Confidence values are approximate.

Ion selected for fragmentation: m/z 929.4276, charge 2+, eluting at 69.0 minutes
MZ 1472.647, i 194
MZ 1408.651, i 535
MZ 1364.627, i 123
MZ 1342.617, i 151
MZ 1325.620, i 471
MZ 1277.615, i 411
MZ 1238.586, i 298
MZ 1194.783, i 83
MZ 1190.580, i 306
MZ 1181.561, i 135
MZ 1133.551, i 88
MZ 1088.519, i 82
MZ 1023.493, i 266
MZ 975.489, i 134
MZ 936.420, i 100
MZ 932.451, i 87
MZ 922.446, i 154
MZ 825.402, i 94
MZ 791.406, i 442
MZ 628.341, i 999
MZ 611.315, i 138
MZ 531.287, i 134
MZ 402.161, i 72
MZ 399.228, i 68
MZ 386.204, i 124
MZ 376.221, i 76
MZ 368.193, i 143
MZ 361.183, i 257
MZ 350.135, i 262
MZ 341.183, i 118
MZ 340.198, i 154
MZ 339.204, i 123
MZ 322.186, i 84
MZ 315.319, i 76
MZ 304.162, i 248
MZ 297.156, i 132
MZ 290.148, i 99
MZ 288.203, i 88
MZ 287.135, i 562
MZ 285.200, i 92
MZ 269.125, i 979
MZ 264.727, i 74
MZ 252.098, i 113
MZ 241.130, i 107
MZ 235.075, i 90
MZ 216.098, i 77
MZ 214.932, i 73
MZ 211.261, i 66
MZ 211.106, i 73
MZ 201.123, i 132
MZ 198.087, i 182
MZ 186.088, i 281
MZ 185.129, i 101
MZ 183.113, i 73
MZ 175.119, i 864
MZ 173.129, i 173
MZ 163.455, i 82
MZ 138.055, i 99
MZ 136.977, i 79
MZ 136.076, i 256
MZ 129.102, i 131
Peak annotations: y1 +R = 175.119; y2 +D = 290.148; y3 +A = 361.183; y5 +GI = 531.287; y6 +P = 628.341; y7 +Y = 791.406; y8 +M = 922.446; y9 +T = 1023.493; y11 +GT = 1181.561; y12 +G = 1238.586; y13 +S = 1325.620; y14 +M[Oxidation] = 1472.647; b2 +AN = 186.088; b3 +T = 287.135; b4 +V = 386.204; y6-NH3 = 611.315; y14-CH4SO = 1408.651; b3-H2O = 269.125; b4-H2O = 368.193; int(TV-CO) = 173.129; int(TV-H2O) = 183.113; int(IA) = 185.129; int(NT-H2O) = 198.087; int(TV) = 201.123; int(NT) = 216.098; int(M[Oxidation]S) = 235.075; int(PGIA) = 339.204; imm(Y) = 136.076
Best candidate: ANTVM[Oxidation]SGGTTMYPGIADR
ID confidence: 0.99
Other possibilities: -
Chemical formula: C76H124N22O28S2 | Theoretical neutral mass: 1856.8397 Da | Cleavages seen: 14 of 17 | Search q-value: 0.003

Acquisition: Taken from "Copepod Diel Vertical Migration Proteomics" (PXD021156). The study examines how daily physiological rhythms and diel vertical migration affect the metabolism of the subtropical copepod Pleuromamma xiphias. Individual copepods were collected in plankton tows at different times of day, representing different phases of migration, and were analysed by label-free proteomics with repeat injections. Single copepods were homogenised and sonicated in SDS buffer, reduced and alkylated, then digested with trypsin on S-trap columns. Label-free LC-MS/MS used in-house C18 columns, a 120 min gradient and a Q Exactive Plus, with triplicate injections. Recorded for this sample: organism: Pleuromamma xiphias; material: whole body (single copepod); setting: open ocean, subtropical Atlantic, plankton tow. The digest was prepared with trypsin. Dissociation method: HCD.